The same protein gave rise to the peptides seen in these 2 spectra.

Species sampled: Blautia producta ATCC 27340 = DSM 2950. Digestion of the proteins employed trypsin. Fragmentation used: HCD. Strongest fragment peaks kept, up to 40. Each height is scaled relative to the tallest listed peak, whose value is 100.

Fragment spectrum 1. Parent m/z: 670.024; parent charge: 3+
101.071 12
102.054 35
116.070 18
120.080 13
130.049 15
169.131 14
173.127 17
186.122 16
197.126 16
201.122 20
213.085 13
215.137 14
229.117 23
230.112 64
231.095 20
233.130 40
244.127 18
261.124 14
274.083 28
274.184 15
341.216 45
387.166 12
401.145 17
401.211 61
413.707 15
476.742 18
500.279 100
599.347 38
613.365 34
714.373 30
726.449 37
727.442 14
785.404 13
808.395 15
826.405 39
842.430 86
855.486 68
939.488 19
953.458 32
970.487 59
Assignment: QIALGPMDLVQGADVVPER
Probability correct: 0.99
Matched peaks:
m/z 401.211: y3+
m/z 500.279: y4+
m/z 599.347: y5+
m/z 714.373: y6+
m/z 785.404: y7+
m/z 842.430: y8+
m/z 970.487: y9+
m/z 826.405: b8+
m/z 939.488: b9+
m/z 953.458: y9-NH3+
m/z 476.742: y9-H2O++
m/z 808.395: b8-H2O+
m/z 101.071: a1+
m/z 169.131: int VP-CO
m/z 197.126: int VP
m/z 201.122: int DL-CO
m/z 229.117: int DL
m/z 341.216: int LVQ
m/z 401.145: int GPMD
m/z 102.054: imm E

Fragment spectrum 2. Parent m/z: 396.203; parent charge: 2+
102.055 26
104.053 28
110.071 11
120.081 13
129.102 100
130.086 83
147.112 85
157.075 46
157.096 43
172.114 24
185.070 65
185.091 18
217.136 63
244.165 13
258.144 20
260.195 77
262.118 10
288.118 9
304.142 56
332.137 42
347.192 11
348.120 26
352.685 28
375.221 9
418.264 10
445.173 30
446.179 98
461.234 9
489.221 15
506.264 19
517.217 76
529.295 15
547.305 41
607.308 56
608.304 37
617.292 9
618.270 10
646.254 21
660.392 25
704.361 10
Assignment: SPTMDLK
Probability correct: 0.99
Matched peaks:
m/z 147.112: y1+
m/z 260.195: y2+
m/z 375.221: y3+
m/z 506.264: y4+
m/z 607.308: y5+
m/z 704.361: y6+
m/z 352.685: y6++
m/z 185.091: b2+
m/z 129.102: y1-H2O+
m/z 130.086: y1-NH3+
m/z 157.096: a2+
m/z 258.144: a3+
m/z 348.120: int TMD
m/z 445.173: int PTMD
m/z 104.053: imm M

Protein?
Phage capsid protein (GXM18_17890, A0ABX6JAP0).

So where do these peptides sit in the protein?
SPTMDLK (41-47), QIALGPMDLVQGADVVPER (118-136).

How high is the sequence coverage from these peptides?
Out of 360 residues, 26; that is 7%.